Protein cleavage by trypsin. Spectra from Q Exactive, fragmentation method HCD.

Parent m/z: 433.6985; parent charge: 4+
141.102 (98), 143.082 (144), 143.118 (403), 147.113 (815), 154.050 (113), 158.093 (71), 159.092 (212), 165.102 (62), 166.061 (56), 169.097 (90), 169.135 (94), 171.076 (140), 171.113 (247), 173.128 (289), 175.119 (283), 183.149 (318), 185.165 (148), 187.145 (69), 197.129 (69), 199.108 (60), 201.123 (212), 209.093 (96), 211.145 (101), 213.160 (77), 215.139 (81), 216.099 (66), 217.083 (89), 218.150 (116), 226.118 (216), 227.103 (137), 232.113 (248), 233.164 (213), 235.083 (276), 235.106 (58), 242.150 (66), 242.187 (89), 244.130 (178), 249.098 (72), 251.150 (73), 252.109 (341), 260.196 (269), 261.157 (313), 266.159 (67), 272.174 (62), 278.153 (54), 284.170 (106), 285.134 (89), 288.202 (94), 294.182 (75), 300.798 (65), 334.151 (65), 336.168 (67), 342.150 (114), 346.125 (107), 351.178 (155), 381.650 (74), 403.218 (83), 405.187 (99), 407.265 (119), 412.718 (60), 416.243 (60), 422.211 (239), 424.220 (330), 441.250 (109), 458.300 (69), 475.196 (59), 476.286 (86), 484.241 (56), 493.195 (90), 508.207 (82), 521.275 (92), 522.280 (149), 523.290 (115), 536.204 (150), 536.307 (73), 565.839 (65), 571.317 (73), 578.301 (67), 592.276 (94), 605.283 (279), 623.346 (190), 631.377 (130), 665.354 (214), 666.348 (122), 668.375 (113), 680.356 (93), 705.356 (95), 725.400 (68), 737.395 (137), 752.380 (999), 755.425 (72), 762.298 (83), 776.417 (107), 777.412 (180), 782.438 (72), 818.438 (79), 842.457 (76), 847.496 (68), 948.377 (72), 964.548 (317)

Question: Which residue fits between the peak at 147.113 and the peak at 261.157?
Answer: The observed gap, 114.044, agrees with the residue mass of asparagine (N), 114.043.

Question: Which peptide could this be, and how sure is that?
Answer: M[Oxidation]NHHPEWFNVYNK (confidence 99%)

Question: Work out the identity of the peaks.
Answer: 147.113 y1; 159.092 imm W; 244.130 y2-NH3; 261.157 y2; 381.650 b6²⁺; 424.220 y3; 508.207 a4; 523.290 y4; 536.204 b4; 762.298 b6; 948.377 b7
Probably co-isolated: ISEEFLK, 2+, precursor 433.24. Ions: 201.123 b2; 260.196 y2; 407.265 y3; 536.307 y4; 665.354 y5; 752.380 y6